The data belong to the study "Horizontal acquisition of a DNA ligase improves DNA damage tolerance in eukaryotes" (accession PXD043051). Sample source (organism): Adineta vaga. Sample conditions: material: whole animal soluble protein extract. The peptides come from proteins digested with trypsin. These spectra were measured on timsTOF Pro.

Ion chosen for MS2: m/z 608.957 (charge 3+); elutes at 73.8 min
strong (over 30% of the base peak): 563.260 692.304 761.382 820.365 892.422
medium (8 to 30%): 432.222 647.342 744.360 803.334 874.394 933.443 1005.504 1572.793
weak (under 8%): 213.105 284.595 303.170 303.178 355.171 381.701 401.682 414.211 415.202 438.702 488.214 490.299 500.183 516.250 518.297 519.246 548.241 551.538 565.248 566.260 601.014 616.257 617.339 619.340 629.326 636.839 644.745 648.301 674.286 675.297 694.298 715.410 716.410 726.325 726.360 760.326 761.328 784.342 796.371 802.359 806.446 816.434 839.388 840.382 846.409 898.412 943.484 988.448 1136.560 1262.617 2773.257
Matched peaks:
m/z 303.18: y2+
m/z 432.22: y3+
m/z 563.26: y4+
m/z 692.30: y5+
m/z 820.37: y6+
m/z 933.44: y7+
m/z 566.26: y13+++
m/z 518.30: b4+
m/z 647.34: b5+
m/z 761.38: b6+
m/z 892.42: b7+
m/z 1005.50: b8+
m/z 1262.62: b10+
m/z 414.21: y3-H2O+
m/z 674.29: y5-H2O+
m/z 802.36: y6-H2O+
m/z 803.33: y6-NH3+
m/z 401.68: y6-H2O++
m/z 840.38: y13-NH3++
m/z 629.33: b5-H2O+
m/z 744.36: b6-NH3+
m/z 490.30: a4+
m/z 488.21: int LENM
m/z 519.25: int FELE
Best match: KFELENMLQEMEQR (very high)
Elemental formula: C77H125N21O26S2 | Bonds covered: 10 of 13 | Observed mass: 1823.849 Da